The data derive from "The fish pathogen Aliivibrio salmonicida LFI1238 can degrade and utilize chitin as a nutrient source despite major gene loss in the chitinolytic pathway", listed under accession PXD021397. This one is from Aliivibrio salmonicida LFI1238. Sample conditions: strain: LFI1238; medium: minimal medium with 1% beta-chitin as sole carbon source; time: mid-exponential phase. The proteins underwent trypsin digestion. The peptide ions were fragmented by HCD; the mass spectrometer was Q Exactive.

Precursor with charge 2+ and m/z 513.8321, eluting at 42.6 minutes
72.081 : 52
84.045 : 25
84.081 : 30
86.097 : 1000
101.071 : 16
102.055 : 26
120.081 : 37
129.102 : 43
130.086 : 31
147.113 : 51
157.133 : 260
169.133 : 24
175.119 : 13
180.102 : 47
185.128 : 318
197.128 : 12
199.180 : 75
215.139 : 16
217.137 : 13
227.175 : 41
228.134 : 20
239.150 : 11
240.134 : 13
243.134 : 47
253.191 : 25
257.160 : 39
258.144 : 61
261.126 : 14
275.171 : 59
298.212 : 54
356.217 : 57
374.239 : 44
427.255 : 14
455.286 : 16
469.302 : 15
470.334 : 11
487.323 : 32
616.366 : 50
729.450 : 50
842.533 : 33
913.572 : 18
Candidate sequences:
  IALLELVQK (99%)
Modified residues: none
Theoretical neutral mass: 1025.6485 Da
Explained intensity: 92%
Bonds covered: 8 of 8
Measured neutral mass: 1025.650 Da
Order not shown by the fragments: none
Assignments:
72.081	V immonium
84.045	E-18 immonium
84.081	K-17 immonium
86.097	L/I immonium
101.071	Q immonium
102.055	E immonium
129.102	y1-18
130.086	y1-17
147.113	y1
157.133	a2
185.128	b2
199.180	internal LL-28
215.139	internal LE-28
227.175	internal LL
228.134	internal VQ
243.134	internal LE
257.160	y2-18
258.144	y2-17
275.171	y2
298.212	b3
356.217	internal LLE
374.239	y3
427.255	internal ALLE
455.286	internal LELV
469.302	internal LLEL
487.323	y4
616.366	y5
729.450	y6
842.533	y7
913.572	y8